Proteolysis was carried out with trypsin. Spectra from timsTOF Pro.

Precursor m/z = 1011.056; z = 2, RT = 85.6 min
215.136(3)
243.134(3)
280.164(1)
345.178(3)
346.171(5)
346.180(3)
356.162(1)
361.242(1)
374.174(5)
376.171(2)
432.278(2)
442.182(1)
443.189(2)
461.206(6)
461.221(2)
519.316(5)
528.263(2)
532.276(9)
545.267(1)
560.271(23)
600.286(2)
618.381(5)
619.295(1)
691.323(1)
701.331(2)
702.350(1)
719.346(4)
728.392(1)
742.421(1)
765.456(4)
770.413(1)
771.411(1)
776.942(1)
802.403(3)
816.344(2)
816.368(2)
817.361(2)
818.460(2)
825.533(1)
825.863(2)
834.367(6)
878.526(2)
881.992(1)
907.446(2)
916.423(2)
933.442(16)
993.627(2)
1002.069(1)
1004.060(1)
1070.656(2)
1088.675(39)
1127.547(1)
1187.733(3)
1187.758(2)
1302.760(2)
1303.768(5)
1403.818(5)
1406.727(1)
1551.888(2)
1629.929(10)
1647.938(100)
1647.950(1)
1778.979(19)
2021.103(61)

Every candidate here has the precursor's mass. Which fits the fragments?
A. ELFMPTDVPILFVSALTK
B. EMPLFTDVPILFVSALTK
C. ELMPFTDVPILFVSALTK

C, which is ELMPFTDVPILFVSALTK. Match counts for b and y ions: 15 for A, 13 for B and 17 for C.

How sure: high, 99%
Fragment assignments: y3 361.242, y4 432.278, y5 519.316, y6 618.381, y7 765.456, y8 878.526, y10 1088.675, y11 1187.733, y12 1302.760, y13 1403.818, y15 1647.938, y16 1778.979, b2 243.134, b3 374.174, b6 719.346, b7 834.367, b8 933.442, y10-H2O 1070.656, y15-H2O 1629.929, b3-H2O 356.162, b5-H2O 600.286, b6-H2O 701.331, b7-H2O 816.368, a2 215.136, a3 346.180, precursor-H2O(2+) 1002.069, precursor 2021.103, MPF internal 376.171, PFTD internal 461.206, PFTDV internal 560.271